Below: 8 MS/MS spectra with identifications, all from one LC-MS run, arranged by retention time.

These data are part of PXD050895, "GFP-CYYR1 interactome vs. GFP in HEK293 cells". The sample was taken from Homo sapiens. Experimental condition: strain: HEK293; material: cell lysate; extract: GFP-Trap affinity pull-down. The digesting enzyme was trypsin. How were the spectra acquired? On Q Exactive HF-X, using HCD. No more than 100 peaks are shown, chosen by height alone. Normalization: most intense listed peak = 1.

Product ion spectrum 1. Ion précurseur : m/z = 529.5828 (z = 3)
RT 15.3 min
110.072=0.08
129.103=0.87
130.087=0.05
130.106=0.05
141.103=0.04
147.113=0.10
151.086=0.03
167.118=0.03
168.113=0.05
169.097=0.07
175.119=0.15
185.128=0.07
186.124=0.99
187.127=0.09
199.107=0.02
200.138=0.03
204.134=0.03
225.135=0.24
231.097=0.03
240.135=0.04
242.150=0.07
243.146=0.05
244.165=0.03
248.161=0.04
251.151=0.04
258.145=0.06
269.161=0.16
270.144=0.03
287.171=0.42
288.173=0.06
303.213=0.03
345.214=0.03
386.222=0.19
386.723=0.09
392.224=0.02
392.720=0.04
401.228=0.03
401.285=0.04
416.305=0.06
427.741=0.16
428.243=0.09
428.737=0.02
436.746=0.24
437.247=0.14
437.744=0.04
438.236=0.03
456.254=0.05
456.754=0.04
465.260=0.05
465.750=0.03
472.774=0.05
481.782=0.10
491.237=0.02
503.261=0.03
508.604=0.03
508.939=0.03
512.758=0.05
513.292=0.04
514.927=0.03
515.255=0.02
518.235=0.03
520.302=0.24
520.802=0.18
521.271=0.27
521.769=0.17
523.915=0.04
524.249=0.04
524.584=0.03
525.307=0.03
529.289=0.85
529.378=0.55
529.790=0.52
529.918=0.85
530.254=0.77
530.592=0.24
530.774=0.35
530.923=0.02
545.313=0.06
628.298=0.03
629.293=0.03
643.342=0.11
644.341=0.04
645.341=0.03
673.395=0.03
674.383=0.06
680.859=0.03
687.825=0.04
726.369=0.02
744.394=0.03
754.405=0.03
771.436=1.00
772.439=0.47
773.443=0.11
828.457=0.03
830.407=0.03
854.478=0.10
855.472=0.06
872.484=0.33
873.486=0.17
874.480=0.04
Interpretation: NRTQEQCVHNETK 90%
Assignments:
147.113 y1
248.161 y2
491.237 y4
628.298 y5
629.293 b5
129.103 y1-H2O
130.087 y1-NH3
110.072 Imm-H
130.106 y1-H2O isotope

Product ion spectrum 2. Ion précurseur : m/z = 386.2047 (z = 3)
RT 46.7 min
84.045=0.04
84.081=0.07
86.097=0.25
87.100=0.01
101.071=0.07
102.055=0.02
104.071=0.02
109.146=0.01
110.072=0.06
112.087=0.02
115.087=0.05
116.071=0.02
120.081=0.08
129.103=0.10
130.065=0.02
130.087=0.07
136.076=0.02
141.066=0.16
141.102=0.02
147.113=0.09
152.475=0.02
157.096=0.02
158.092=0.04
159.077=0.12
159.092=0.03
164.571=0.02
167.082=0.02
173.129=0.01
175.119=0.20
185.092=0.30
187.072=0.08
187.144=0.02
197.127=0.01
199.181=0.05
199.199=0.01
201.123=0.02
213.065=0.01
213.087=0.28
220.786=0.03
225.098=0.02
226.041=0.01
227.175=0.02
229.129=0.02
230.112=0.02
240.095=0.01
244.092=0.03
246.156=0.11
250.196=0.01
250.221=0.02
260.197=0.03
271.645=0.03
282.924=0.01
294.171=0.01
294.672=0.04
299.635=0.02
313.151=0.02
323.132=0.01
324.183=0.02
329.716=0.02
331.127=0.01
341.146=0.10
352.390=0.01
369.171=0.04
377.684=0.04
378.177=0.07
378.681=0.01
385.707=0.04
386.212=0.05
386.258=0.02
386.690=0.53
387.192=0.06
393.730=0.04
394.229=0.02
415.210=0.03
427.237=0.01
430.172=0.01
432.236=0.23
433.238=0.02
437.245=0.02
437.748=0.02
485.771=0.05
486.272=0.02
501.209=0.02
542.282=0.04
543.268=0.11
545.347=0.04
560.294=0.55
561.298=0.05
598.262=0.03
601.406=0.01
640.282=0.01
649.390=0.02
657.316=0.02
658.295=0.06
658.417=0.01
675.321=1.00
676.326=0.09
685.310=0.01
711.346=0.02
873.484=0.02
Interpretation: ADPSHFELLK 99%
Assignments:
147.113 y1
260.197 y2
187.144 y3^2
649.390 y5
393.730 y6^2
873.484 y7
437.245 y7^2
485.771 y8^2
324.183 y8^3
187.072 b2
129.103 y1-H2O
130.087 y1-NH3
159.077 a2
84.045 Imm-E-H2O
84.081 Imm-K-NH3
86.097 Imm-L/I
102.055 Imm-E
110.072 Imm-H
120.081 Imm-F
87.100 Imm-L/I isotope
394.229 y6^2 isotope
437.748 y7^2 isotope
486.272 y8^2 isotope

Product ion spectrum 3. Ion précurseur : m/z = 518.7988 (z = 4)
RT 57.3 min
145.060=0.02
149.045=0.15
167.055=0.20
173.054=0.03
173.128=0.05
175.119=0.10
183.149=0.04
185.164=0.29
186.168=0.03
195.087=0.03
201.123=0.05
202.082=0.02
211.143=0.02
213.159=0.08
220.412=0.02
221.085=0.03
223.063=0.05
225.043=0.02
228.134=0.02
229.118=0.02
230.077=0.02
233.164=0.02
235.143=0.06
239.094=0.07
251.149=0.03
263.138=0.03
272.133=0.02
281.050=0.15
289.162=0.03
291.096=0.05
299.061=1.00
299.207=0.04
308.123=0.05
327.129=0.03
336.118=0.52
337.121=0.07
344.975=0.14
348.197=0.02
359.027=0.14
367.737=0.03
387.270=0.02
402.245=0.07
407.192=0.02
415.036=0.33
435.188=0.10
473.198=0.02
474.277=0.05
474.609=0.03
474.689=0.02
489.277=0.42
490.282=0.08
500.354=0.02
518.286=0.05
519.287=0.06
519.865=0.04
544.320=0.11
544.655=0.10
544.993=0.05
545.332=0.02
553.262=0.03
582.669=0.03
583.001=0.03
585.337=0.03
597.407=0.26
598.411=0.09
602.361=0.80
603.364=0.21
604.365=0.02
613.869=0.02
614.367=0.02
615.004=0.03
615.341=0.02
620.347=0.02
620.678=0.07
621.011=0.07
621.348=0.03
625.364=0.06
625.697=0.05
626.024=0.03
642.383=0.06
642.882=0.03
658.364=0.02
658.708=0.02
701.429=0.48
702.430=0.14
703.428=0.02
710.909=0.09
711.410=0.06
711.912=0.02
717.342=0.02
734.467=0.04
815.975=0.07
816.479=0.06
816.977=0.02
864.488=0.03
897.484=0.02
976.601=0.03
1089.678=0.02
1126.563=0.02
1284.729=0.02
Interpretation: VINDPIHGHIELHPLLVR 99%
Assignments:
175.119 y1
387.270 y3
500.354 y4
597.407 y5
299.207 y5^2
734.467 y6
367.737 y6^2
976.601 y8
1089.678 y9
613.869 y10^2
642.383 y11^2
710.909 y12^2
474.277 y12^3
815.975 y14^2
544.320 y14^3
582.669 y15^3
620.678 y16^3
213.159 b2
864.488 y15-H2O^2
185.164 a2
186.168 a2 isotope
474.609 y12^3 isotope
544.655 y14^3 isotope
544.993 y14^3 2nd isotope
545.332 y14^3 3rd isotope
583.001 y15^3 isotope
598.411 y5 isotope
614.367 y10^2 isotope
621.011 y16^3 isotope
621.348 y16^3 2nd isotope
642.882 y11^2 isotope
711.410 y12^2 isotope
711.912 y12^2 2nd isotope
816.479 y14^2 isotope
816.977 y14^2 2nd isotope

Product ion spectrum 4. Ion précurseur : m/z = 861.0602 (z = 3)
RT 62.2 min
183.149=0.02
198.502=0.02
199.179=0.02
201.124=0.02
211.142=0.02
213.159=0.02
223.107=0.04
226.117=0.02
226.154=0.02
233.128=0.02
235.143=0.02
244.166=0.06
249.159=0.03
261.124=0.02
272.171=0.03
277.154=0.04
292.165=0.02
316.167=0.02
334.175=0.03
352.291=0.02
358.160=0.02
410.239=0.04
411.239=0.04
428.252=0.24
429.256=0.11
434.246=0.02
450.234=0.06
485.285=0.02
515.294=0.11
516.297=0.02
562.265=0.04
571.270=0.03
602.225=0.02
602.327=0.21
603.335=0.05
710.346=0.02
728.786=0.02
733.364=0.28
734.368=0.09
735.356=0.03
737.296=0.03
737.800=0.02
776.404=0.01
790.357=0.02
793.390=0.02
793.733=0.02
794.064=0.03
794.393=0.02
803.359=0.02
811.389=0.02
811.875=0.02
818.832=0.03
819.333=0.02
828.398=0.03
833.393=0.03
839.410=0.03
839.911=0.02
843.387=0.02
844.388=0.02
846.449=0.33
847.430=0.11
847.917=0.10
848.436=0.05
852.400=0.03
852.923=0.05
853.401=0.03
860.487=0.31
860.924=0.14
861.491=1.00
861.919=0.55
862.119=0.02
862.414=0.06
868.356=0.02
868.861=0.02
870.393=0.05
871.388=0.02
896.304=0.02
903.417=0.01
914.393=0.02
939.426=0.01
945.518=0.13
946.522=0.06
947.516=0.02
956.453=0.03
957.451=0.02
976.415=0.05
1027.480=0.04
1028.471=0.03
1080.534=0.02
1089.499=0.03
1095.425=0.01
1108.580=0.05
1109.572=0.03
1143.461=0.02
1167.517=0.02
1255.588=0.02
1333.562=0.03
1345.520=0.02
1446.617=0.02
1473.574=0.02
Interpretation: SYKAPYTCGGDSDQYVLMSSPVGR 99%
Assignments:
428.252 y4
515.294 y5
602.327 y6
733.364 y7
846.449 y8
945.518 y9
1108.580 y10
450.234 b4
710.346 b6
811.389 b7
914.393 b8
1143.461 b11
1345.520 b13
1473.574 b14
737.296 b14^2
818.832 b15^2
868.356 b16^2
793.390 b7-H2O
728.786 b14-NH3^2
223.107 a2
213.159 internal VL
233.128 internal PY-CO
261.124 internal PY
292.165 internal YK
429.256 y4 isotope
516.297 y5 isotope
603.335 y6 isotope
734.368 y7 isotope
737.800 b14^2 isotope
794.393 b7-H2O isotope
819.333 b15^2 isotope
868.861 b16^2 isotope
946.522 y9 isotope

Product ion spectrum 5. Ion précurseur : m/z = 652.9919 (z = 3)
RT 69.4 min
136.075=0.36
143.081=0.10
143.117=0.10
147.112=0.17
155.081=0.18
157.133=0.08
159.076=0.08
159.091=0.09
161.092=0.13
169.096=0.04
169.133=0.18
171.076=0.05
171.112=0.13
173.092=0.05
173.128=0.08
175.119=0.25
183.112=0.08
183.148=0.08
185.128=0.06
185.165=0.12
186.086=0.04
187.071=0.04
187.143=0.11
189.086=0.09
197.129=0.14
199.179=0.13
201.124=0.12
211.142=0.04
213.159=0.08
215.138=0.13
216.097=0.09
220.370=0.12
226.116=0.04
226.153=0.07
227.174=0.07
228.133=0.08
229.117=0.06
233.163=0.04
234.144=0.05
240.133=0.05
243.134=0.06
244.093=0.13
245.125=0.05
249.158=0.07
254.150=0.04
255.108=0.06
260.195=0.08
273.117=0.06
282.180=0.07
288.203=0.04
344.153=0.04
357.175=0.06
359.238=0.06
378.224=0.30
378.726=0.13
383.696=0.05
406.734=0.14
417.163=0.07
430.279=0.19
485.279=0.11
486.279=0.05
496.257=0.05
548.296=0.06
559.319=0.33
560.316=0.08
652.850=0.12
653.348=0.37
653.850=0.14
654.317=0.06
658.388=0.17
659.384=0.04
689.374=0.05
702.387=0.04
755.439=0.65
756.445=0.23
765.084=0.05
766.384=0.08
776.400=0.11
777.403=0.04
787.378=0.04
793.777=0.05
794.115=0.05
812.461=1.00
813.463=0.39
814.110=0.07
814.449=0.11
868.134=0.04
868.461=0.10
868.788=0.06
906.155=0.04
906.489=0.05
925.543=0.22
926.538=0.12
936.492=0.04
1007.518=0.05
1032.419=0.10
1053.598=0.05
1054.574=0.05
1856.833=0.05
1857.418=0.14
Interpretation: LQDEEASMGASYSKSLIK 90%
Assignments:
147.112 y1
260.195 y2
187.143 y3^2
925.543 y8
1053.598 y10
357.175 b3
1032.419 b10
136.075 Imm-Y
926.538 y8 isotope

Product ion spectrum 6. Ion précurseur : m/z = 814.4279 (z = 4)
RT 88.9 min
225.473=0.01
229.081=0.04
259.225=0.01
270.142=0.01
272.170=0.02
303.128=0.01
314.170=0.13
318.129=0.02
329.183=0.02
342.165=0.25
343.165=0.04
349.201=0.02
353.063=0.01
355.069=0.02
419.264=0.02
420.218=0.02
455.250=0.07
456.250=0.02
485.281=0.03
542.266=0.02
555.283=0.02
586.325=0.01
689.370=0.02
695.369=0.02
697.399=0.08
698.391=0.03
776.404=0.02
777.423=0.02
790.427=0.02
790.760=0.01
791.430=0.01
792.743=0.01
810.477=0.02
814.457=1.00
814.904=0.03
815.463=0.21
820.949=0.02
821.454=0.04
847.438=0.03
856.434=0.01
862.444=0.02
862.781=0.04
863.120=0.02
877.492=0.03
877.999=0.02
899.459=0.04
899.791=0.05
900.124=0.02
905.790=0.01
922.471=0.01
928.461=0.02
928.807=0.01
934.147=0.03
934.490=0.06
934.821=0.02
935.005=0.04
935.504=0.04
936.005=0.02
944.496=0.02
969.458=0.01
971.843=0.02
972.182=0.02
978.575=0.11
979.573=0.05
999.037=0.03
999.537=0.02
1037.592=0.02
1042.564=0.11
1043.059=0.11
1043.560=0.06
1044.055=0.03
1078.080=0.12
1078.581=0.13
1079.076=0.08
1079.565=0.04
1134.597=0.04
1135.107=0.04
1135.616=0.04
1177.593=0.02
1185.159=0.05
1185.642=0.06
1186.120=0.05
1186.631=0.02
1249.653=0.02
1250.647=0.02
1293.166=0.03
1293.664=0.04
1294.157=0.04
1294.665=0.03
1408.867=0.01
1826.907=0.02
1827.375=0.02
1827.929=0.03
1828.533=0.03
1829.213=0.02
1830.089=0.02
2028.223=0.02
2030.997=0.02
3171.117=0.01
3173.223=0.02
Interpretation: (ac)-ADILSQSETLASQDLSGDFKKPALPVSPAAR 99%
Assignments:
697.399 y7
349.201 y7^2
810.477 y8
978.575 y10
820.949 y16^2
877.492 y17^2
935.005 y18^2
999.037 y19^2
1042.564 y20^2
695.369 y20^3
1078.080 y21^2
1134.597 y22^2
1185.159 y23^2
790.427 y23^3
1249.653 y24^2
1293.166 y25^2
862.444 y25^3
934.147 y27^3
971.843 y28^3
229.081 b2
342.165 b3
455.250 b4
969.458 b9-H2O
314.170 a3
303.128 internal SQS
318.129 internal SET
329.183 internal LSQ
343.165 b3 isotope
456.250 b4 isotope
790.760 y23^3 isotope
862.781 y25^3 isotope
863.120 y25^3 2nd isotope
877.999 y17^2 isotope
934.490 y27^3 isotope
934.821 y27^3 2nd isotope
935.504 y18^2 isotope
936.005 y18^2 2nd isotope
972.182 y28^3 isotope
979.573 y10 isotope
999.537 y19^2 isotope
1043.059 y20^2 isotope
1043.560 y20^2 2nd isotope
1044.055 y20^2 3rd isotope
1078.581 y21^2 isotope
1079.076 y21^2 2nd isotope
1135.107 y22^2 isotope
1135.616 y22^2 2nd isotope
1293.664 y25^2 isotope
1294.157 y25^2 2nd isotope
1294.665 y25^2 3rd isotope

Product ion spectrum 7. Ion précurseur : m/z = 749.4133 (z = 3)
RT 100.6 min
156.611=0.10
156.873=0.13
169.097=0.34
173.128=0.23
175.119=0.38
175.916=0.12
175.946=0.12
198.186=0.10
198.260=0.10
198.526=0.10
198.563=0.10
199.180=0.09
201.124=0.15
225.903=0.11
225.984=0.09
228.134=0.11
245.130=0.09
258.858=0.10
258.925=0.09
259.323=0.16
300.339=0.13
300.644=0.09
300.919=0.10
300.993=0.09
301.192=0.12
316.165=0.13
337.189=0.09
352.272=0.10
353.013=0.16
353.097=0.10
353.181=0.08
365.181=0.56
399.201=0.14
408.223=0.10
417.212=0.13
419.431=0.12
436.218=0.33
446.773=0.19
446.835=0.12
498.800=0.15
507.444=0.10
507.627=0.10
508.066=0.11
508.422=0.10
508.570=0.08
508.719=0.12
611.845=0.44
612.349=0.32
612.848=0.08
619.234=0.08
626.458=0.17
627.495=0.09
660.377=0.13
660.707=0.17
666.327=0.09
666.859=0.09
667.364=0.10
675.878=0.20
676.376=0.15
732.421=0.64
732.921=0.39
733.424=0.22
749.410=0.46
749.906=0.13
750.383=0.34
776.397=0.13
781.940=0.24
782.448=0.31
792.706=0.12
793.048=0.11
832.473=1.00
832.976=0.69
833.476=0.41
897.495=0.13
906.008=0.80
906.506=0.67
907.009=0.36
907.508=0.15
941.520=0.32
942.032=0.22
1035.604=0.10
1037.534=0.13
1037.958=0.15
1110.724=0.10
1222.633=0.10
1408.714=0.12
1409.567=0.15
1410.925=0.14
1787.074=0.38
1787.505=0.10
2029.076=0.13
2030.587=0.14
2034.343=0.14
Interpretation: (pyro)-QGVPAFTVLQPEGPLAVLRDR 90%
Assignments:
175.119 y1
498.800 y9^2
611.845 y11^2
675.878 y12^2
732.421 y13^2
781.940 y14^2
832.473 y15^2
906.008 y16^2
941.520 y17^2
660.377 y18^3
365.181 b4
436.218 b5
667.364 y12-NH3^2
897.495 y16-NH3^2
666.327 b7-H2O
337.189 a4
408.223 a5
749.410 precursor^3
316.165 internal PAF
417.212 internal PAFT
612.349 y11^2 isotope
612.848 y11^2 2nd isotope
660.707 y18^3 isotope
676.376 y12^2 isotope
732.921 y13^2 isotope
733.424 y13^2 2nd isotope
782.448 y14^2 isotope
832.976 y15^2 isotope
833.476 y15^2 2nd isotope
906.506 y16^2 isotope
907.009 y16^2 2nd isotope
907.508 y16^2 3rd isotope

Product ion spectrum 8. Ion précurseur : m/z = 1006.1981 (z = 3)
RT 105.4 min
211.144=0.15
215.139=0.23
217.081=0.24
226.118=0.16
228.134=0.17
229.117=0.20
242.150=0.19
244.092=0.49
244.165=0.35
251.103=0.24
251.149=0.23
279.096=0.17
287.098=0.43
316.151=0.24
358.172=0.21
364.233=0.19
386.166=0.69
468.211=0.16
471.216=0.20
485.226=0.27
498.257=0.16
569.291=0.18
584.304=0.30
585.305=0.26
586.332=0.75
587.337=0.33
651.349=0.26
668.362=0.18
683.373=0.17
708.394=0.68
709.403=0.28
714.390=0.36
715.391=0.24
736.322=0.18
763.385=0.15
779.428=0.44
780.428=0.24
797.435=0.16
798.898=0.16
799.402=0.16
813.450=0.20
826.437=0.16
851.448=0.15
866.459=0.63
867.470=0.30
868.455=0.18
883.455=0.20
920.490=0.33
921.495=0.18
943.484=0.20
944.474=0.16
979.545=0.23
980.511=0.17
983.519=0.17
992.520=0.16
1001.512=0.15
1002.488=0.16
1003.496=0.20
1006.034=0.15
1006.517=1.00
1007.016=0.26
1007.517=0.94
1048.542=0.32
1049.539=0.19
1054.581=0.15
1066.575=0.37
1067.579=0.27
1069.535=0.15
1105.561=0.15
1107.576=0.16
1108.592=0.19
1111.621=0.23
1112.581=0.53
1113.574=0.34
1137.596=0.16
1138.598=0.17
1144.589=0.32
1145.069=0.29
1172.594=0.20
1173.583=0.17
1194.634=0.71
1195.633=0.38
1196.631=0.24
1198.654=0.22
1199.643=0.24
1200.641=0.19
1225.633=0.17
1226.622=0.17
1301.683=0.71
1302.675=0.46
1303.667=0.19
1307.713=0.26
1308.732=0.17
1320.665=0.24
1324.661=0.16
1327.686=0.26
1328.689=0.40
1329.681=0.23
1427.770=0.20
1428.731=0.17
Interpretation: DNGVVPVVKELMGEEILGASLSAPLTSYK 98%
Assignments:
498.257 y4
708.394 y6
779.428 y7
866.459 y8
979.545 y9
1066.575 y10
1194.634 y12
1307.713 y13
868.455 y17^2
287.098 b3
386.166 b4
798.898 b15^2
468.211 b5-NH3
1301.683 b26-H2O^2
358.172 a4
242.150 internal LGA
709.403 y6 isotope
780.428 y7 isotope
799.402 b15^2 isotope
867.470 y8 isotope
1067.579 y10 isotope
1195.633 y12 isotope
1196.631 y12 2nd isotope